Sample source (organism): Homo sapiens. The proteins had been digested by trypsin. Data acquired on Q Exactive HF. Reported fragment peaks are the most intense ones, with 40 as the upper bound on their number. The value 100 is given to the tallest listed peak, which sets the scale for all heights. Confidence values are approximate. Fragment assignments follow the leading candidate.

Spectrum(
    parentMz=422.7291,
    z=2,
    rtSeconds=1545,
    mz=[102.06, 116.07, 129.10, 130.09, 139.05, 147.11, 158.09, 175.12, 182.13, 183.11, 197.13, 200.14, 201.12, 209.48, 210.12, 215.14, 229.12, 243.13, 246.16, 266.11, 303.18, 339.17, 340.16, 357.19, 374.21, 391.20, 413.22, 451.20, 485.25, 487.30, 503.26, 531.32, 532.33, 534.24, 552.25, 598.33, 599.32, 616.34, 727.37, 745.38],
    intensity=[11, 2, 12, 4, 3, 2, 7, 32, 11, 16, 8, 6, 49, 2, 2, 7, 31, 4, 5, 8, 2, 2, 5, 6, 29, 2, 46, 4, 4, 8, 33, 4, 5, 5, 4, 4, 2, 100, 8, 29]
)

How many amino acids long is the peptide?
7 amino acid residues.

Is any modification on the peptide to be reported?
Nope.

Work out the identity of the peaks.
175.12 y1 +R | 246.16 y2 +A | 374.21 y3 +Q | 503.26 y4 +E | 616.34 y5 +I | 745.38 y6 +E | 229.12 b2 +VE | 158.09 y1-NH3 | 357.19 y3-NH3 | 485.25 y4-H2O | 598.33 y5-H2O | 599.32 y5-NH3 | 727.37 y6-H2O | 201.12 a2 | 215.14 internal EI-CO | 243.13 internal EI | 102.06 E immonium

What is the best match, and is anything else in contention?
VEIEQAR
How sure: 0.99

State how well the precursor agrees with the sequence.
Against the calculated m/z of 422.7298, the error is -1.6 ppm.

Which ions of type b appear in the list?
b2.

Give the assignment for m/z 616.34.
You are looking at y5 at m/z 616.34, which corresponds to the last 5 residues (IEQAR), charge 1+.

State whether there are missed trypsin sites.
No.